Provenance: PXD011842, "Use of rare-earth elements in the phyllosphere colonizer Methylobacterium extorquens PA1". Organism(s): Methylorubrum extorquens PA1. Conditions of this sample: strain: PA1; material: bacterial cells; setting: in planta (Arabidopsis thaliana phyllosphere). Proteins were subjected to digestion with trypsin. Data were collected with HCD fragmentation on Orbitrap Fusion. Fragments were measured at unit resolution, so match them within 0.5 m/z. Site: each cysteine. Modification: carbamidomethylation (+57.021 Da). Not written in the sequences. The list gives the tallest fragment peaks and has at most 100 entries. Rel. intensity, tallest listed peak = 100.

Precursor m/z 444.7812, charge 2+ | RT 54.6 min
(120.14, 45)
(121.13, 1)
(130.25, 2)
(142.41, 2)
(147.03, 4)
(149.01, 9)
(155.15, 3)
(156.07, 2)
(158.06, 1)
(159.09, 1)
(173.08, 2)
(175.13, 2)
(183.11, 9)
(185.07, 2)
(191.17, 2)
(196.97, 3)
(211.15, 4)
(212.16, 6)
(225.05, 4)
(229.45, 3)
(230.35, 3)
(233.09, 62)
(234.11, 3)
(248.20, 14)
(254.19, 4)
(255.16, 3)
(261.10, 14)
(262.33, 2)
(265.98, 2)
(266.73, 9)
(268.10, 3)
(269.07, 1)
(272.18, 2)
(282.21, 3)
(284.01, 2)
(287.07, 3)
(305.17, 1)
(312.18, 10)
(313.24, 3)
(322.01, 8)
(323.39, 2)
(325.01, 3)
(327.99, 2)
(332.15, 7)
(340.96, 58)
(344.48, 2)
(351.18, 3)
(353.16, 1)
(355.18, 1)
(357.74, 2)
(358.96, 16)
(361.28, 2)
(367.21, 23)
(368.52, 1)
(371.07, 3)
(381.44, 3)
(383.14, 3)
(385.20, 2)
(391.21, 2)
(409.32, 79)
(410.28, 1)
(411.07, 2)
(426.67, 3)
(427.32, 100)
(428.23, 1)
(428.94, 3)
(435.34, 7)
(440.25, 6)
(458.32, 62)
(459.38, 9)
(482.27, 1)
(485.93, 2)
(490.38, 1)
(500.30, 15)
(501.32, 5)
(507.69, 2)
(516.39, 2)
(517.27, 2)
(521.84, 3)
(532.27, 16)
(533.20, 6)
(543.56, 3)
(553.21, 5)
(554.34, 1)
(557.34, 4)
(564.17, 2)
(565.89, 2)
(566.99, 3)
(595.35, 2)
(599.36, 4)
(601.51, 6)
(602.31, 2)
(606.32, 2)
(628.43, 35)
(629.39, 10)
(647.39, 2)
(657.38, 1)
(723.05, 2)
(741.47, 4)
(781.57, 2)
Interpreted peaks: 147.03 = y1, 248.20 = y2, 361.28 = y3, 458.32 = y4, 557.34 = y5, 628.43 = y6, 741.47 = y7, 261.10 = b2, 332.15 = b3, 233.09 = a2, 500.30 = a5, 459.38 = y4 iso1, 629.39 = y6 iso1
Potential peptides: {"FIAVPLTK": "almost certain"}
PTMs: none; Chemical formula: C44H73N9O10; Mass error: -0.2 ppm; Explained intensity: 30%; Backbone bonds with an ion: 7 of 7; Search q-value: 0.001; Stretches of unproven order: none